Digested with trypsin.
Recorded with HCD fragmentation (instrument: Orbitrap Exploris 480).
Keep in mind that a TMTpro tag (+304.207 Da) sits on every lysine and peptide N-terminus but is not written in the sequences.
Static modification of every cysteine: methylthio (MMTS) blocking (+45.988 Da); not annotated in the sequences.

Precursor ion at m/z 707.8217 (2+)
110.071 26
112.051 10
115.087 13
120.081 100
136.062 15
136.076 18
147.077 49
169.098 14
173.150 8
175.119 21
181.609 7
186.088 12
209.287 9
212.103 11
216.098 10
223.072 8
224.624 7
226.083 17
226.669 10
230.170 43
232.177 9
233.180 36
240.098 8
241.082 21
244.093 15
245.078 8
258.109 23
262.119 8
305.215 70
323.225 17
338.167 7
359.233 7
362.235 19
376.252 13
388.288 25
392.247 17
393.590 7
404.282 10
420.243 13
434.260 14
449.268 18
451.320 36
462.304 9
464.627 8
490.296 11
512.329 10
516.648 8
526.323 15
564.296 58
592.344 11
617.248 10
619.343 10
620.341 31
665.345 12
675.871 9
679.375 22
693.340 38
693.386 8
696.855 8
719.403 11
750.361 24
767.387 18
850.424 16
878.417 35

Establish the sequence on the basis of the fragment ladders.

At charge 2+, a precursor m/z of 707.8217 gives a neutral mass of 1413.629 Da.

b ladder as read from the N-terminus, with a proton (1.007) as the base:
b1 362.235: +361.228 = G with the terminal +304.21
b2 449.268: +87.033 = S
b3 564.296: +115.028 = D
b4 693.340: +129.044 = E
b5 750.361: +57.021 = G
b6 878.417: +128.056 = Q
Last b ion to whole peptide (MH+, less water): 518.21 = an unresolved gap

Sequence with mass gaps: GSDEGQ<518.21>.

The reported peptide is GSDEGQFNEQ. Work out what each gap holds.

FNEQ accounts for the 518.21 gap (calc. 518.213).
Its calculated mass is 1413.633 Da, and the precursor gives 1413.629.

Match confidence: firm
Assignments: Imm-F (120.081) | y1 (147.077) | y2-H2O (258.109) | cleaved tag (305.215) | b1 (362.235) | b2 (449.268) | b3 (564.296) | a4 (665.345) | b4 (693.340) | b5 (750.361) | a6 (850.424) | b6 (878.417)